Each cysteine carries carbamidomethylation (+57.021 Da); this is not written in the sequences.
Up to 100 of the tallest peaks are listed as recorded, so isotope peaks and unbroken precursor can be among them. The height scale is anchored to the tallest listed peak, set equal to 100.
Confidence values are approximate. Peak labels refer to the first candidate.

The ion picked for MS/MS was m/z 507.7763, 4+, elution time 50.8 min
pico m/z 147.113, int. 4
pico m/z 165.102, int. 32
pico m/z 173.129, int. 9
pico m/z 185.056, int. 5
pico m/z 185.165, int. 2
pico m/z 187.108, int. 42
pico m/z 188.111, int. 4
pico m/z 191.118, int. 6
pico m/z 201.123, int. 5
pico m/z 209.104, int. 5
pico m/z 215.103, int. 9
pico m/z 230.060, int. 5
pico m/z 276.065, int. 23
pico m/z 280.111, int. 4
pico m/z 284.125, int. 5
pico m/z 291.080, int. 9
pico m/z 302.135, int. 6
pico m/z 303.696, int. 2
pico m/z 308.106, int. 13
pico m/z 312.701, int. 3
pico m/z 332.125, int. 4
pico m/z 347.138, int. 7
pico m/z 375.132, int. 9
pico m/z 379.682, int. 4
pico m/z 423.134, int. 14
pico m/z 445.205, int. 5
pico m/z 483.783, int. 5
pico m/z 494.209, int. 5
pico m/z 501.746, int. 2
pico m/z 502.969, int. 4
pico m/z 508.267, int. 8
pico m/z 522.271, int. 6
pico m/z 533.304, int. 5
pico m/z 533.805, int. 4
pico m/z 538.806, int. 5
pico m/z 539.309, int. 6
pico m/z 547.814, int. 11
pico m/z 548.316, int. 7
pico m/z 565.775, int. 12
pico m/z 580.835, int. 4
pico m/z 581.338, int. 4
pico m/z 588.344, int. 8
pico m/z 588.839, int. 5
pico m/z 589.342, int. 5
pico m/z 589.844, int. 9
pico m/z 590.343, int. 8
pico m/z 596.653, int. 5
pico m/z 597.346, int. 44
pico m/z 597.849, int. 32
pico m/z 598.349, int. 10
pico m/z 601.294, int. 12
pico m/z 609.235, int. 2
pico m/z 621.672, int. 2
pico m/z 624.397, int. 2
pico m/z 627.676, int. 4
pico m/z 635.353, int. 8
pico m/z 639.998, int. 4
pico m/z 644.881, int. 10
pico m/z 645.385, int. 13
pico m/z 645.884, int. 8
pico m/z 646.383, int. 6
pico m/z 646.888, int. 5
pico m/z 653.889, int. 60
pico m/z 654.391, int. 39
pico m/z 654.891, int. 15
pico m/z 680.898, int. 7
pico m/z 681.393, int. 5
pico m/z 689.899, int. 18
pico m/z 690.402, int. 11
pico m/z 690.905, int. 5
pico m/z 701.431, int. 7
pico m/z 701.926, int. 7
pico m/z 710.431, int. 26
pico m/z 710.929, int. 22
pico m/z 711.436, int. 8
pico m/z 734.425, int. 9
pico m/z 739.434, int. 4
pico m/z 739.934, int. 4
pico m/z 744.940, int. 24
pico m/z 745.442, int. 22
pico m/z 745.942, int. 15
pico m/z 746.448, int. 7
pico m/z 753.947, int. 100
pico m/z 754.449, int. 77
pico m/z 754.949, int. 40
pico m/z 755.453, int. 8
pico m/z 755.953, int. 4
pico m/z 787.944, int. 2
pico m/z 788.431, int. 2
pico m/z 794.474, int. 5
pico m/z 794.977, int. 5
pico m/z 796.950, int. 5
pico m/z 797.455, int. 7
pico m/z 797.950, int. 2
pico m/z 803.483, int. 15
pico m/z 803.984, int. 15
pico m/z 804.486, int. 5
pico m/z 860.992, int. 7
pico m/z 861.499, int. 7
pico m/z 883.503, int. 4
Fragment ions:
753.947,y13^2
754.449,y13^2 13C
653.889,y11^2
597.346,y10^2
187.108,int VS
754.949,y13^2 13C2
654.391,y11^2 13C
597.849,y10^2 13C
710.431,y12^2
744.940,y13-18^2
276.065,int CD
710.929,y12^2 13C
745.442,y13-18^2 13C
745.942,y13-18^2 13C2
803.483,y14^2
803.984,y14^2 13C
654.891,y11^2 13C2
423.134,b3
308.106,b2
645.385,y11-18^2 13C
547.814,y9^2
644.881,y11-18^2
598.349,y10^2 13C2
215.103,int DV
375.132,int CDV
173.129,int SL-28
588.344,y10-18^2
755.453,y13^2 13C3
645.884,y11-18^2 13C2
711.436,y12^2 13C2
860.992,y15^2
548.316,y9^2 13C
746.448,y13-18^2 13C3
701.431,y12-18^2
701.926,y12-18^2 13C
861.499,y15^2 13C
646.383,y11-18^2 13C3
539.309,y9-18^2 13C
302.135,int DVS
284.125,int DVS-18
794.977,y14-18^2 13C
201.123,int SL
483.783,y8^2
538.806,y9-18^2
209.104,int AH
804.486,y14^2 13C2
794.474,y14-18^2
280.111,a2
627.676,y16^3
188.111,int VS 13C
502.969,y13^3
147.113,y1
312.701,y5^2
624.397,y5
609.235,b5
Best hit: FCDVSLLVQGRELRAHK, probability 99%
Modified residues: only the fixed ones
Formula: C88H146N28O25S
Precursor error: +1.3 ppm
Intensity explained: 75%
Bond coverage: 11 of 16
Protein: Zinc finger and BTB domain-containing protein 9 (ZBTB9, Q96C00)
Location: 47-63
Measured neutral mass: 2027.076 Da

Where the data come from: Biological source: Homo sapiens. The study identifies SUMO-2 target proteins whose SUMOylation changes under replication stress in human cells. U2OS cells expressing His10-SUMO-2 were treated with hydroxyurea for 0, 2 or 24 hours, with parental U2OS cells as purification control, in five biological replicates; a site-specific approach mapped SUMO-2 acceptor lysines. Digestion was done with trypsin. Spectra were acquired by HCD fragmentation.